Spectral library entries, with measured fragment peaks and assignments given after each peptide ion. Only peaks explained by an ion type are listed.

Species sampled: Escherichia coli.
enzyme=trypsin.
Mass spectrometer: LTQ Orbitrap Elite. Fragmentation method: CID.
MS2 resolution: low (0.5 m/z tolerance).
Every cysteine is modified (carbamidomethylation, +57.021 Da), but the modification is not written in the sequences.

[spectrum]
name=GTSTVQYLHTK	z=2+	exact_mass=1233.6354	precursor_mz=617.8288
idx, mz, I, annotation
1, 230.0, 63, y2-18
2, 248.0, 277, y2
3, 329.0, 157, b4-18
4, 367.1, 253, y3-18
5, 385.1, 391, y3
6, 428.2, 350, b5-18
7, 446.1, 61, b5
8, 498.2, 390, y4
9, 499.2, 112, y4 isotope
10, 556.2, 82, b6-18
11, 574.3, 66, b6
12, 608.8, 540, parent-18^2+
13, 643.2, 70, y5-18
14, 661.3, 508, y5
15, 662.2, 189, y5 isotope
16, 771.3, 116, y6-18
17, 789.3, 999, y6
18, 790.3, 340, y6 isotope
19, 832.2, 90, b8-18
20, 850.3, 71, b8
21, 888.4, 218, y7
22, 889.5, 107, y7 isotope
23, 987.3, 180, b9
24, 988.4, 70, b9 isotope
25, 989.5, 102, y8
P(correct): 99%

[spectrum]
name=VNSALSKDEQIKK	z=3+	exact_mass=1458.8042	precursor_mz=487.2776
idx, mz, I, annotation
1, 147.0, 105, y1
2, 186.1, 95, a2
3, 197.0, 524, b2-17
4, 214.0, 999, b2
5, 259.0, 878, y4^2+
6, 301.1, 167, b3
7, 544.8, 392, y9^2+
8, 623.8, 846, y11^2+
9, 645.3, 101, y5
10, 681.0, 510, y12^2+
P(correct): 99%

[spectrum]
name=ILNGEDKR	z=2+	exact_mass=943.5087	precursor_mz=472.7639
idx, mz, I, annotation
1, 175.0, 423, y1
2, 199.1, 478, a2
3, 227.0, 310, b2
4, 274.1, 71, y4^2+
5, 286.1, 43, y2-17
6, 303.1, 999, y2
7, 341.1, 91, b3
8, 359.6, 115, y6^2+
9, 416.2, 169, y7^2+
10, 418.1, 77, y3
11, 463.8, 95, parent-18^2+
12, 604.2, 198, y5
13, 605.4, 47, y5 isotope
14, 642.2, 264, b6
15, 643.4, 68, b6 isotope
16, 718.3, 616, y6
17, 719.4, 183, y6 isotope
P(correct): 99%